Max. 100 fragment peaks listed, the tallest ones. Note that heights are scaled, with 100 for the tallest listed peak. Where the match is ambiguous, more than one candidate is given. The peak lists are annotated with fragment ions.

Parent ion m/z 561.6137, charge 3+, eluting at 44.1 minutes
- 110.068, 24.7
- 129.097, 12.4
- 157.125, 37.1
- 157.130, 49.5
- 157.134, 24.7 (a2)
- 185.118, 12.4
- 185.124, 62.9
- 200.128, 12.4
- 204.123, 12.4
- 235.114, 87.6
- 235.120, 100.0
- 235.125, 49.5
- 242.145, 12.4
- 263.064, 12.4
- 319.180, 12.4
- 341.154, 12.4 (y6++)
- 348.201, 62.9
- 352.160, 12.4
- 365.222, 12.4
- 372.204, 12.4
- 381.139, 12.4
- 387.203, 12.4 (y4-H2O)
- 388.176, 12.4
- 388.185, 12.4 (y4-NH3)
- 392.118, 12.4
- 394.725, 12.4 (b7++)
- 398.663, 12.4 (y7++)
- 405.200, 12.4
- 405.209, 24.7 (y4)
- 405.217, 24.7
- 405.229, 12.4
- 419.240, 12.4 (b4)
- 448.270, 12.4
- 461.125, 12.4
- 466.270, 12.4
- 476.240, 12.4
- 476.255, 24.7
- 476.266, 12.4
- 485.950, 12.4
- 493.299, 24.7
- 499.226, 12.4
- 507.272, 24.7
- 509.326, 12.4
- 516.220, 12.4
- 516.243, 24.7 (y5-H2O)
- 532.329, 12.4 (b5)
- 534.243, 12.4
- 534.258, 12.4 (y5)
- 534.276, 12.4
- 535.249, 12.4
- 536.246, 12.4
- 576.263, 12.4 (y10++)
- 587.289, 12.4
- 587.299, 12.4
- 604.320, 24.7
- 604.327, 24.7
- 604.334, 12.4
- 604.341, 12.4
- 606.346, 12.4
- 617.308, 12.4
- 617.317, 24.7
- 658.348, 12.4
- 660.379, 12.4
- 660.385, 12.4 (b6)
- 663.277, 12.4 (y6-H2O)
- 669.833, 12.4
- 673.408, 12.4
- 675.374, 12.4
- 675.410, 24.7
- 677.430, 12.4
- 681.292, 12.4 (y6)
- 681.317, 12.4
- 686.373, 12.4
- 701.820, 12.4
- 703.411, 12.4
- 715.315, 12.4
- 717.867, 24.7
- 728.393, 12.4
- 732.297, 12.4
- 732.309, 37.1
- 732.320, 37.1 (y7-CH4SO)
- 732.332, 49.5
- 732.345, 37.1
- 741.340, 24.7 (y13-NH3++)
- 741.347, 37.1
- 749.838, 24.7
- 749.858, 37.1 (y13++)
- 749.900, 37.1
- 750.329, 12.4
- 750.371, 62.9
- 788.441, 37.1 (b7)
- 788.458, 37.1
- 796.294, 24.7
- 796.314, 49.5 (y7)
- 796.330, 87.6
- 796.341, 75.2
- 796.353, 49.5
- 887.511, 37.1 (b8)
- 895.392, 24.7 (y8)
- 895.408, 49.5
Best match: LAPHIQQVDM(ox)ESNGK
Estimated confidence: 99%
Monoisotopic mass: 1681.8094 Da | Intensity explained: 20% | Bonds covered: 9 of 14 | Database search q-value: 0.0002 | Protein match: Glucose-6-phosphate isomerase (CHLRE_03g175400v5, A8IE23) | Protein positions: 418-432 | Taxon: Chlamydomonas reinhardtii | Measured neutral mass: 1681.819 Da | Order not fixed by the main ion series: L1-A2, P3-H4, S12-K15

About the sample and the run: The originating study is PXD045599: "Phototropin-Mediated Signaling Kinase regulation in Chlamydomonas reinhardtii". The sample under study is from Chlamydomonas reinhardtii. The digestion used trypsin. Instrument of acquisition: TripleTOF 5600.